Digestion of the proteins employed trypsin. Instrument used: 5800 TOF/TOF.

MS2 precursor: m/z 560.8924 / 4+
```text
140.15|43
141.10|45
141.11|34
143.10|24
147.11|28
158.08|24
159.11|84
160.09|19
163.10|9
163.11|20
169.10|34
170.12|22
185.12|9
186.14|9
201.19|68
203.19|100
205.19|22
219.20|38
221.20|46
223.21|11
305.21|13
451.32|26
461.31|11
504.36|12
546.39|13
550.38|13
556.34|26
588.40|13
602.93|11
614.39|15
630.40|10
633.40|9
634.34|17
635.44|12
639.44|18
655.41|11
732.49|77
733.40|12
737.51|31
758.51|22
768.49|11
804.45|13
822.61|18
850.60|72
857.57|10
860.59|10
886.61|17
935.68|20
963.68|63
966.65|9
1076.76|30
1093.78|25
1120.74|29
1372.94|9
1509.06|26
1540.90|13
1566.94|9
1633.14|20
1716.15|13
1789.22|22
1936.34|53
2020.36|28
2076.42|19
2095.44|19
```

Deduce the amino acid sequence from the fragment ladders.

Precursor m/z = 560.8924, charge = 4+, neutral mass = 2239.540 Da.

From a start of water plus a proton (19.018), the y ions read from the C-terminal end:
y1 451.32: +432.30 = K(+304.21)
y3 635.44: +184.12 = maybe A + L/I; order not shown
y4 732.49: +97.05 = P
Final y -> MH+: 1508.06 = a gap, left open

The b series goes from the N-terminus, and its starting value is a proton (1.007):
b1 737.51: +736.50 = K(+304.21) with the terminal +304.21
b2 850.60: +113.09 = L/I
b3 963.68: +113.08 = L/I
b4 1076.76: +113.08 = L/I
b5 1509.06: +432.30 = K(+304.21)

Together the steps give (+304.21)-K(+304.21)LLLK(+304.21)P[184.12]K(+304.21), with each open stretch written as its mass. Each L may be isoleucine.

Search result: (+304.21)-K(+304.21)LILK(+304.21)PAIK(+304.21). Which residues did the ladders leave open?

184.12: AI, 184.121 by calculation
Total: 2239.543 Da calculated, 2239.540 Da from the precursor.

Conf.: 99%
Marked peaks:
ion	m/z
y4+	732.49
b2+	850.60
b3+	963.68
b1+	737.51
b4+	1076.76
b5+	1509.06
y1+	451.32
a3+	935.68
y6++	639.44
b8-H2O++	886.61
cleaved tag	305.21
y2-H2O+	546.39
y3+	635.44